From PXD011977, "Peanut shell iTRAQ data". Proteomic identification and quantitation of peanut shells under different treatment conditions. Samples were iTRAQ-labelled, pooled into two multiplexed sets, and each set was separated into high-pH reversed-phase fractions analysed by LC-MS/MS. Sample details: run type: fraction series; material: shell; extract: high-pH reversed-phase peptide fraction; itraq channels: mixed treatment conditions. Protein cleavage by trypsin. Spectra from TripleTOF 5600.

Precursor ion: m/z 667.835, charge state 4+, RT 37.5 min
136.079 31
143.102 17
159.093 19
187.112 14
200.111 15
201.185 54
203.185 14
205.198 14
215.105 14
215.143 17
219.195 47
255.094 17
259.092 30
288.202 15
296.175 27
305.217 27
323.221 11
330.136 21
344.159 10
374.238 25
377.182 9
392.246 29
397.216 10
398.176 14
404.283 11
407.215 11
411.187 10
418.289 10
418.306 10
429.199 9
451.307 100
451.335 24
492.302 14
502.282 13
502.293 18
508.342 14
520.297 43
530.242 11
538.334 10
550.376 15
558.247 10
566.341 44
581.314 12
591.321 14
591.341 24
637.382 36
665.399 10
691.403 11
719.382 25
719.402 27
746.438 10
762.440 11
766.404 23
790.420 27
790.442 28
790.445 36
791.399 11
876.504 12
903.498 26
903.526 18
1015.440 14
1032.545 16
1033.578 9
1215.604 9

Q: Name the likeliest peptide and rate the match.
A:
  [iTRAQ8plex]-SQAQALEEALDVDDLEADK[iTRAQ8plex]	99%

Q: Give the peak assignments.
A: {"b1": 392.246, "int(EALD)": 429.199, "a2": 492.302, "b2-H2O": 502.293, "b2": 520.297, "y2": 566.341, "b3": 591.341, "y3": 637.382, "a4": 691.403, "b4": 719.402, "a5": 762.440, "b5": 790.442, "b6": 903.526, "b7": 1032.545, "b9-NH3": 1215.604}

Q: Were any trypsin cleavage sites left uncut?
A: No missed sites.

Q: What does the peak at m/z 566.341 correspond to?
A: The ion y2 gives the peak at m/z 566.341; it corresponds to the last 2 residues (DK), charge 1+.